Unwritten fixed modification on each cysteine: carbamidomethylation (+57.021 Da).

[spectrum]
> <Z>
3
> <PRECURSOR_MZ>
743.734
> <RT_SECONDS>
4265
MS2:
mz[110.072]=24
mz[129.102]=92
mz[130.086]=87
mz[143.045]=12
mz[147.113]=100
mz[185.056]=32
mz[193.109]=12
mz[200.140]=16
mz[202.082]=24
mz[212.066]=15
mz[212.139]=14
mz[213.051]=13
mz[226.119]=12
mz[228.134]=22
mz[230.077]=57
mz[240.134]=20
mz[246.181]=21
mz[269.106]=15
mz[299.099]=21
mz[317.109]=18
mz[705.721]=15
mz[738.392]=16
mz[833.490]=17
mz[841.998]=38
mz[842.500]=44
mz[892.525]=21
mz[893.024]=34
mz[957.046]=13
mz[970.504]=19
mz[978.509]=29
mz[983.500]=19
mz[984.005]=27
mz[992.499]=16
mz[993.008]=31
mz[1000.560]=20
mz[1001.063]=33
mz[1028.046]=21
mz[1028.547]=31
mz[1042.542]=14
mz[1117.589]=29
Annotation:
- y1-H2O, 129.10
- y1-NH3, 130.09
- y1, 147.11
- a2, 202.08
- b2-H2O, 212.07
- b2-NH3, 213.05
- b2, 230.08
- y2, 246.18
- b3-H2O, 299.10
- b3, 317.11
- y16-NH3++, 833.49
- y16++, 842.00
- y16++ M+1, 842.50
- y17++, 892.53
- y17++ M+1, 893.02
- y18++, 957.05
- b19-H2O++, 983.50
- b19-H2O++ M+1, 984.01
- b19++, 992.50
- b19++ M+1, 993.01
- y19++, 1000.56
- y19++ M+1, 1001.06
Proposed peptide: DNSETPLTRSASVRLPASTVK, strong
Elemental formula: C93H161N29O34 | Calculated monoisotopic mass: 2228.1761 Da | Explained intensity: 68% | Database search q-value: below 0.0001 | Source protein: Ladinin-1 (Lad1, P57016) | Taxon: Mus musculus | Residues the ladder does not order: D1-N2, P6-T19

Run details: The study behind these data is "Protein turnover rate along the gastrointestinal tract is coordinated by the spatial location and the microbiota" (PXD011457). The sample originates from Mus musculus. Recorded for this sample: fraction: SAX fraction pH 11. Digest: trypsin. Fragmentation technique: HCD.